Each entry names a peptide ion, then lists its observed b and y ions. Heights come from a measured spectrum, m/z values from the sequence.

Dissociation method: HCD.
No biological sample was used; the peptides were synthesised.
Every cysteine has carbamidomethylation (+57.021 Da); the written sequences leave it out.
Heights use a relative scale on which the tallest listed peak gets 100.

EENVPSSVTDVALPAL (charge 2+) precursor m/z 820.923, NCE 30
Mz 132.102 Int 2 "y1"
Mz 203.139 Int 7 "y2"
Mz 259.092 Int 3 "b2"
Mz 300.192 Int 100 "y3"
Mz 373.135 Int 15 "b3"
Mz 413.276 Int 8 "y4"
Mz 472.204 Int 8 "b4"
Mz 569.257 Int 4 "b5"
Mz 743.321 Int 2 "b7"
Mz 799.456 Int 1 "y8"
Mz 1058.464 Int 4 "b10"
Mz 1157.532 Int 3 "b11"
Mz 1228.569 Int 5 "b12"
Mz 1341.653 Int 3 "b13"

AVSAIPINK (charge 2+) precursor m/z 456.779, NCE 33
Mz 147.113 Int 4 "y1"
Mz 171.113 Int 22 "b2"
Mz 236.150 Int 1 "y4^2"
Mz 258.145 Int 6 "b3"
Mz 261.156 Int 34 "y2"
Mz 329.182 Int 2 "b4"
Mz 374.240 Int 4 "y3"
Mz 471.293 Int 100 "y4"
Mz 584.377 Int 11 "y5"
Mz 655.414 Int 5 "y6"
Mz 742.446 Int 31 "y7"

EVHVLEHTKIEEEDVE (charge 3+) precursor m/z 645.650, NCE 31
Mz 148.060 Int 100 "y1"
Mz 229.118 Int 4 "b2"
Mz 247.129 Int 22 "y2"
Mz 362.156 Int 1 "y3"
Mz 366.177 Int 48 "b3"
Mz 422.719 Int 2 "b7^2"
Mz 465.246 Int 20 "b4"
Mz 537.291 Int 5 "b9^2"
Mz 546.259 Int 1 "y9^2"
Mz 578.330 Int 8 "b5"
Mz 593.833 Int 6 "b10^2"
Mz 658.354 Int 8 "b11^2"
Mz 707.372 Int 10 "b6"
Mz 722.875 Int 8 "b12^2"
Mz 735.852 Int 1 "y12^2"
Mz 785.386 Int 1 "y13^2"
Mz 787.396 Int 7 "b13^2"
Mz 844.431 Int 4 "b7"
Mz 844.910 Int 41 "b14^2"
Mz 853.915 Int 1 "y14^2"
Mz 894.444 Int 2 "b15^2"
Mz 945.479 Int 4 "b8"
Mz 990.463 Int 1 "y8"
Mz 1073.574 Int 3 "b9"
Mz 1186.658 Int 2 "b10"
Mz 1315.700 Int 1 "b11"
Mz 1444.743 Int 1 "b12"

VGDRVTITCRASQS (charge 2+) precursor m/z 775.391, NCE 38
Mz 428.225 Int 35 "b4"
Mz 579.806 Int 23 "b10^2"
Mz 639.833 Int 100 "y11^2"
Mz 722.870 Int 28 "b13^2"
Mz 741.425 Int 34 "b7"
Mz 809.357 Int 40 "y7"
Mz 922.441 Int 34 "y8"
Mz 1023.489 Int 85 "y9"
Mz 1122.557 Int 51 "y10"

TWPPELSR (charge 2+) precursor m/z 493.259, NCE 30
Mz 175.119 Int 3 "y1"
Mz 262.151 Int 1 "y2"
Mz 288.134 Int 18 "b2"
Mz 301.169 Int 13 "y5^2"
Mz 349.695 Int 100 "y6^2"
Mz 375.235 Int 3 "y3"
Mz 504.278 Int 3 "y4"
Mz 601.330 Int 25 "y5"
Mz 698.383 Int 78 "y6"

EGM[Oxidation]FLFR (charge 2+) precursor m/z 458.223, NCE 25
Mz 175.119 Int 23 "y1"
Mz 187.071 Int 2 "b2"
Mz 291.674 Int 1 "y4^2"
Mz 322.187 Int 100 "y2"
Mz 334.107 Int 5 "b3"
Mz 365.191 Int 13 "y5^2"
Mz 393.702 Int 3 "y6^2"
Mz 435.271 Int 67 "y3"
Mz 481.175 Int 1 "b4"
Mz 582.340 Int 70 "y4"
Mz 594.259 Int 1 "b5"
Mz 729.375 Int 5 "y5"
Mz 786.397 Int 5 "y6"

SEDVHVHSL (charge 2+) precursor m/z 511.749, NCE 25
Mz 110.071 Int 6 "imm H"
Mz 132.102 Int 7 "y1"
Mz 217.082 Int 69 "b2"
Mz 219.134 Int 62 "y2"
Mz 296.664 Int 7 "y5^2"
Mz 332.109 Int 78 "b3"
Mz 346.198 Int 18 "y6^2"
Mz 356.193 Int 42 "y3"
Mz 402.685 Int 48 "b7^2"
Mz 403.711 Int 65 "y7^2"
Mz 431.177 Int 15 "b4"
Mz 446.201 Int 85 "b8^2"
Mz 455.261 Int 26 "y4"
Mz 468.233 Int 21 "y8^2"
Mz 568.236 Int 34 "b5"
Mz 592.320 Int 78 "y5"
Mz 667.305 Int 32 "b6"
Mz 691.389 Int 31 "y6"
Mz 804.363 Int 48 "b7"
Mz 806.416 Int 100 "y7"
Mz 891.396 Int 5 "b8"
Mz 935.458 Int 3 "y8"

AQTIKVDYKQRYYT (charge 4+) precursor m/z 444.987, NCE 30
Mz 120.066 Int 32 "y1"
Mz 200.103 Int 34 "b2"
Mz 283.129 Int 8 "y2"
Mz 301.151 Int 8 "b3"
Mz 378.716 Int 1 "b7^2"
Mz 429.727 Int 18 "y6^2"
Mz 455.238 Int 7 "y10^3"
Mz 460.248 Int 3 "b8^2"
Mz 492.933 Int 8 "y11^3"
Mz 511.259 Int 100 "y7^2"
Mz 526.616 Int 39 "y12^3"
Mz 568.772 Int 19 "y8^2"
Mz 602.293 Int 13 "y4"
Mz 618.306 Int 28 "y9^2"
Mz 682.354 Int 72 "y10^2"
Mz 730.352 Int 53 "y5"
Mz 738.896 Int 10 "y11^2"
Mz 756.425 Int 2 "b7"
Mz 789.420 Int 3 "y12^2"
Mz 858.447 Int 8 "y6"
Mz 1021.510 Int 6 "y7"
Mz 1136.537 Int 6 "y8"
Mz 1235.605 Int 2 "y9"

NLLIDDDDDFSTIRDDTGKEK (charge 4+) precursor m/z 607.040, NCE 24
Mz 147.113 Int 8 "y1"
Mz 228.134 Int 52 "b2"
Mz 276.155 Int 2 "y2"
Mz 281.663 Int 3 "y5^2"
Mz 341.218 Int 51 "b3"
Mz 417.218 Int 2 "y11^3"
Mz 454.302 Int 10 "b4"
Mz 466.240 Int 8 "y12^3"
Mz 474.741 Int 6 "y8^2"
Mz 504.583 Int 5 "y13^3"
Mz 531.283 Int 5 "y9^2"
Mz 542.925 Int 3 "y14^3"
Mz 562.320 Int 5 "y5"
Mz 569.329 Int 3 "b5"
Mz 581.267 Int 4 "y15^3"
Mz 581.807 Int 18 "y10^2"
Mz 619.610 Int 3 "y16^3"
Mz 625.323 Int 75 "y11^2"
Mz 657.952 Int 16 "y17^3"
Mz 684.356 Int 3 "b6"
Mz 695.647 Int 55 "y18^3"
Mz 698.857 Int 43 "y12^2"
Mz 733.341 Int 43 "y19^3"
Mz 756.370 Int 24 "y13^2"
Mz 771.036 Int 3 "y20^3"
Mz 813.884 Int 20 "y14^2"
Mz 871.397 Int 20 "y15^2"
Mz 914.410 Int 2 "b8"
Mz 928.911 Int 36 "y16^2"
Mz 986.424 Int 100 "y17^2"
Mz 1029.437 Int 12 "b9"
Mz 1042.966 Int 8 "y18^2"

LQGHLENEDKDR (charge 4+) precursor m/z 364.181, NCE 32
Mz 175.119 Int 100 "y1"
Mz 209.624 Int 9 "y3^2"
Mz 267.138 Int 35 "y4^2"
Mz 290.146 Int 84 "y2"
Mz 385.851 Int 21 "y9^3"
Mz 388.680 Int 6 "y6^2"
Mz 404.858 Int 10 "y10^3"
Mz 418.241 Int 87 "y3"
Mz 453.202 Int 9 "y7^2"
Mz 509.744 Int 23 "y8^2"
Mz 533.268 Int 83 "y4"
Mz 662.310 Int 46 "y5"
Mz 776.353 Int 26 "y6"
Mz 905.396 Int 23 "y7"

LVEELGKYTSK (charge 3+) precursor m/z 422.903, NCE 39
Mz 147.113 Int 78 "y1"
Mz 213.160 Int 26 "b2"
Mz 234.145 Int 69 "y2"
Mz 335.193 Int 67 "y3"
Mz 342.190 Int 12 "y6^2"
Mz 398.732 Int 27 "y7^2"
Mz 463.253 Int 8 "y8^2"
Mz 498.256 Int 78 "y4"
Mz 527.774 Int 5 "y9^2"
Mz 577.309 Int 4 "y10^2"
Mz 626.351 Int 22 "y5"
Mz 683.372 Int 100 "y6"
Mz 796.456 Int 52 "y7"
Mz 925.499 Int 24 "y8"
Mz 1054.542 Int 9 "y9"